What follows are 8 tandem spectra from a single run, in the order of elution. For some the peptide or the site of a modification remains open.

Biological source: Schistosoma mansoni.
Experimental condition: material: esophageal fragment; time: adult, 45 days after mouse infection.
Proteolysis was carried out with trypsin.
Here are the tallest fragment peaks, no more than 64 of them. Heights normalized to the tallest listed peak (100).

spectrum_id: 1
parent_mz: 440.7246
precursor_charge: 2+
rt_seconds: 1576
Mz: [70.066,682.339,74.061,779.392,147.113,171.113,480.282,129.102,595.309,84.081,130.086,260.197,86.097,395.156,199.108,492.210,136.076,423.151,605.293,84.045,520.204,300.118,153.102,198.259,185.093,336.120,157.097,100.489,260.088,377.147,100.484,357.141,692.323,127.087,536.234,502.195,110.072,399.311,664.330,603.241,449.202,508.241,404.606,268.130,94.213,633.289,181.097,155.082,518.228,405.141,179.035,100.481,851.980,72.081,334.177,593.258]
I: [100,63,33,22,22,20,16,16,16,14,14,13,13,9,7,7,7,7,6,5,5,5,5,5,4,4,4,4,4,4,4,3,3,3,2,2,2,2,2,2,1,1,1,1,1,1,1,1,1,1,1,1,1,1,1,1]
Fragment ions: 70.066 is Imm-P, 74.061 is a1, 84.081 is Imm-K-17, 86.097 is Imm-L/I, 129.102 is y1-18, 130.086 is y1-17, 136.076 is Imm-Y, 147.113 is y1, 157.097 is int(PS-28), 171.113 is a2, 181.097 is b2-18, 185.093 is int(PS), 199.108 is b2, 260.088 is int(SDG), 260.197 is y2, 268.130 is b3-18, 300.118 is int(PSD), 334.177 is int(GYL), 336.120 is int(DGY), 357.141 is int(PSDG), 423.151 is int(SDGY), 449.202 is int(DGYL), 480.282 is y4, 520.204 is int(PSDGY), 595.309 is y5, 603.241 is b6-18, 633.289 is int(PSDGYL), 664.330 is y6-18, 682.339 is y6, 779.392 is y7
Call: TPSDGYLK, 99%
Elemental formula: C39H61N9O14; Mass error: +1.0 ppm; Matched intensity: 85%; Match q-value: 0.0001

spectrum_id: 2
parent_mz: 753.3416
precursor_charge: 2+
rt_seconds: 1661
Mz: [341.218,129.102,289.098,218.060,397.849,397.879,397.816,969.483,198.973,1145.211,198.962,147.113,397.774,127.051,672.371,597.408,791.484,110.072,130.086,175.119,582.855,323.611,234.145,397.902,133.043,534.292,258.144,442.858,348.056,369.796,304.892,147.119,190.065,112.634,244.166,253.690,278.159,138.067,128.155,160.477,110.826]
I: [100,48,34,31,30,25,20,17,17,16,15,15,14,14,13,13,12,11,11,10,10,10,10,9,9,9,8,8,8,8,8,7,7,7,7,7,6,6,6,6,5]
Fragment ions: 110.072 is Imm-H, 129.102 is y1-18, 130.086 is y1-17, 133.043 is a1, 147.113 is y1, 190.065 is a2, 218.060 is b2, 234.145 is y2, 289.098 is b3, 672.371 is y6, 969.483 is y8-18
Call: C[Carbamidomethyl]GATEEWHTTVSK, 90%
Elemental formula: C63H96N18O23S; Mass error: +4.6 ppm; Matched intensity: 33%; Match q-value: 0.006; Protein: Ubiquitin associated protein 2 (A0A5K4F6F3); Protein's organism: Schistosoma mansoni

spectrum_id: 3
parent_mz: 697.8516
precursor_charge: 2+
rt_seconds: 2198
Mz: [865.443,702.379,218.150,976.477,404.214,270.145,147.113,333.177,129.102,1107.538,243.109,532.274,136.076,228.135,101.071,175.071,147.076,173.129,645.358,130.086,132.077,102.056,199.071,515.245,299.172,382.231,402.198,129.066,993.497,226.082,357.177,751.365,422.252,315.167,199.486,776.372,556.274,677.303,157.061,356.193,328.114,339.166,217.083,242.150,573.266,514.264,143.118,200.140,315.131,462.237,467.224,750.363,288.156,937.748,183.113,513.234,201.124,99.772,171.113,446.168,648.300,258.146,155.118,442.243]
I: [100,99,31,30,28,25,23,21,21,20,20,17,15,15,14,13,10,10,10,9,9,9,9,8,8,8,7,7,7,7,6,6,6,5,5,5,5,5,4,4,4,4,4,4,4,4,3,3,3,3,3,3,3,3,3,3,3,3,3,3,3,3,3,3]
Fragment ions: 101.071 is Imm-Q, 129.102 is y1-18, 130.086 is y1-17, 136.076 is Imm-Y, 143.118 is int(GL-28), 147.076 is a2, 147.113 is y1, 157.061 is b2-18, 171.113 is int(GL), 175.071 is b2, 200.140 is y2-18, 201.124 is y2-17, 218.150 is y2, 228.135 is int(LN), 242.150 is int(LQ), 243.109 is int(NQ), 270.145 is b3-18, 288.156 is b3, 299.172 is int(GLQ), 315.131 is int(QAD), 315.167 is y3-18, 333.177 is y3, 356.193 is int(LNQ), 402.198 is b4, 404.214 is y4, 462.237 is int(QYGL), 513.234 is b5-17, 514.264 is y5-18, 515.245 is y5-17, 532.274 is y5, 645.358 is y6, 702.379 is y7, 865.443 is y8, 976.477 is y9-17, 993.497 is y9, 1107.538 is y10
Call: SSLNQYGLQADAK, 99%
Elemental formula: C59H95N17O22; Mass error: +3.5 ppm; Matched intensity: 81%; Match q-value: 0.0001; Protein: B41 domain-containing protein (A0A3Q0KHF0); Protein's organism: Schistosoma mansoni

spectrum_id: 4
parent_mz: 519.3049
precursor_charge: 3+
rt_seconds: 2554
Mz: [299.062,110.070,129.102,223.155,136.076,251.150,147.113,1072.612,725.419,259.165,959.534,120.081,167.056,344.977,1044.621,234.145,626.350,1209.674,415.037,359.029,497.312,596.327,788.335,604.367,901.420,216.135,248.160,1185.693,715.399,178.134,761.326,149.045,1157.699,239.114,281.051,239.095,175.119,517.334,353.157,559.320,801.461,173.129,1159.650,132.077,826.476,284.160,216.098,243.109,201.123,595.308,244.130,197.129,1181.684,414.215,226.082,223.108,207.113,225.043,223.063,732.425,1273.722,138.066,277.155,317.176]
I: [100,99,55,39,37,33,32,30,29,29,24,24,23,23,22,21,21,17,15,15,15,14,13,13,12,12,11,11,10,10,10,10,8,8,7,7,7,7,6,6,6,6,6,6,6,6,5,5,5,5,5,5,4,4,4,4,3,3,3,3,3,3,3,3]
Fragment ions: 129.102 is y1-18, 147.113 is y1, 248.160 is y2, 517.334 is y5, 604.367 is y6, 626.350 is b6, 715.399 is y7-17, 725.419 is b7, 732.425 is y7
Call: KPTLDAVVQSGVITK, 90%
Elemental formula: C69H122N18O22; Mass error: -3.4 ppm; Matched intensity: 18%; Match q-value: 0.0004; Protein: SH3_10 domain-containing protein (A0A5K4F489); Protein's organism: Schistosoma mansoni

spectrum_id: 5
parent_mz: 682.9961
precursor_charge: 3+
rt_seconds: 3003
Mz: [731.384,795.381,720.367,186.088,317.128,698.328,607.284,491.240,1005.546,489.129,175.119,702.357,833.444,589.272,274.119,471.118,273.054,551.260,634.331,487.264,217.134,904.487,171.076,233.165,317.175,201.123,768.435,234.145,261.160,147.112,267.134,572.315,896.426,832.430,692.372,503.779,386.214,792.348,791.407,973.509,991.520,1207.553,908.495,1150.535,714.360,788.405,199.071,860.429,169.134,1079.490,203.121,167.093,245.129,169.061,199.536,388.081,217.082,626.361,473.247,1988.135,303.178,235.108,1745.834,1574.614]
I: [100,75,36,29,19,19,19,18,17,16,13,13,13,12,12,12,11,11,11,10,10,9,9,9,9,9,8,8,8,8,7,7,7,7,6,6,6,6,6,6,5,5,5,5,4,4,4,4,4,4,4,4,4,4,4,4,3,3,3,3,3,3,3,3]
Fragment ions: 175.119 is y1, 303.178 is y2, 386.214 is y3-64, 487.264 is y4-64, 551.260 is y4, 589.272 is b6-18, 607.284 is b6, 634.331 is y5-64, 692.372 is a7, 698.328 is y5, 702.357 is b7-18, 720.367 is b7, 731.384 is y6-64, 795.381 is y6, 832.430 is y7-64, 833.444 is b8, 896.426 is y7, 904.487 is b9, 973.509 is b10-18, 991.520 is b10, 1079.490 is y9-64, 1150.535 is y10-64
Call: LPDGHSIIASC[Carbamidomethyl]TPFTM[Oxidation]QR, 99%
Elemental formula: C87H139N25O28S2; Mass error: +0.1 ppm; Matched intensity: 55%; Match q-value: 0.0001; Protein: Gynecophoral canal protein (A0A3Q0KVH0); Protein's organism: Schistosoma mansoni

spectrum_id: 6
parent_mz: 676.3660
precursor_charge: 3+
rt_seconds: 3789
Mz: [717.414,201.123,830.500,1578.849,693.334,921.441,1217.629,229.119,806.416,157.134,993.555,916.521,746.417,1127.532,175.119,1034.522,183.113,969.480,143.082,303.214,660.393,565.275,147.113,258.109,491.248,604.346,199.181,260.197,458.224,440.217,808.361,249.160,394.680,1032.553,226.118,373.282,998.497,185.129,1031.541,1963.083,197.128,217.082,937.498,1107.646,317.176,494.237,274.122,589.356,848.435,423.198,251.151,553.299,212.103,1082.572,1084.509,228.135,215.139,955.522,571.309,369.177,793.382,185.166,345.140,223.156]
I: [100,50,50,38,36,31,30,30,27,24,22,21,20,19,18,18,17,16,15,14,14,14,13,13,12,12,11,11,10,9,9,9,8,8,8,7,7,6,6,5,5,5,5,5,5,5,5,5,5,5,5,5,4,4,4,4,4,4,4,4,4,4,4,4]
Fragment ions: 147.113 is y1, 201.123 is a2, 229.119 is b2, 260.197 is y2, 345.140 is int(GASE), 373.282 is y3, 423.198 is int(PSTH), 494.237 is int(PSTHA), 565.275 is int(PSTHAA), 589.356 is y5, 660.393 is y6, 717.414 is y7, 793.382 is b8, 830.500 is y8, 921.441 is b9, 993.555 is y9, 1034.522 is b10
Call: IDPSTHAAQLYLGASELLK, 99%
Elemental formula: C91H147N23O29; Mass error: +1.3 ppm; Matched intensity: 42%; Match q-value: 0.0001; Protein: Glutamate--cysteine ligase (A0A3Q0KCJ1); Protein's organism: Schistosoma mansoni

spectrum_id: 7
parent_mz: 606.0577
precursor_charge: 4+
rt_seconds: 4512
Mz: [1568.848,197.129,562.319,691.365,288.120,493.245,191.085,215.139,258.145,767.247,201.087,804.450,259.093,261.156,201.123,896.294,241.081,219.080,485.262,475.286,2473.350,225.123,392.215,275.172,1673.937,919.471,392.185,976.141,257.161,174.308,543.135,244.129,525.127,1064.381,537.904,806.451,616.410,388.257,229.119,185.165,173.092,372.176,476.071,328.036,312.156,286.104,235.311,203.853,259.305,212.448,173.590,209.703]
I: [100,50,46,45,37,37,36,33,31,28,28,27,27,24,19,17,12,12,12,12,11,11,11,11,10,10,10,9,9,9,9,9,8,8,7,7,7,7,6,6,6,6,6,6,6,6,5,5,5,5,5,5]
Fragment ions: 191.085 is a2, 219.080 is b2, 257.161 is y2-18, 258.145 is y2-17, 275.172 is y2, 288.120 is int(SAE), 372.176 is int(EIE), 388.257 is y3, 475.286 is y4, 485.262 is int(IEEL), 562.319 is y5, 691.365 is y6, 804.450 is y7, 919.471 is y8
Call: MSAEIEELKKDVEDLESSLQK, 90%
Elemental formula: C102H173N25O40S; Mass error: +1.0 ppm; Matched intensity: 35%; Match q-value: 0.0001

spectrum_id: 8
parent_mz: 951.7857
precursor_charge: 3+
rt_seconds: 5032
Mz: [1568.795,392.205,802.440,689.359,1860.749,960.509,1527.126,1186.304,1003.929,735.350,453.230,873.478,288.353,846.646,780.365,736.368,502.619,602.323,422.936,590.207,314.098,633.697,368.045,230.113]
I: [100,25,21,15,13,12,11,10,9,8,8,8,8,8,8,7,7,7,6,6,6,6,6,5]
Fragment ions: 314.098 is b3-17, 590.207 is b5-17, 602.323 is y5, 689.359 is y6, 802.440 is y7, 873.478 is y8, 960.509 is y9
Call: QSDEFVEQLHSMSDLFSAISEQAVR, 60%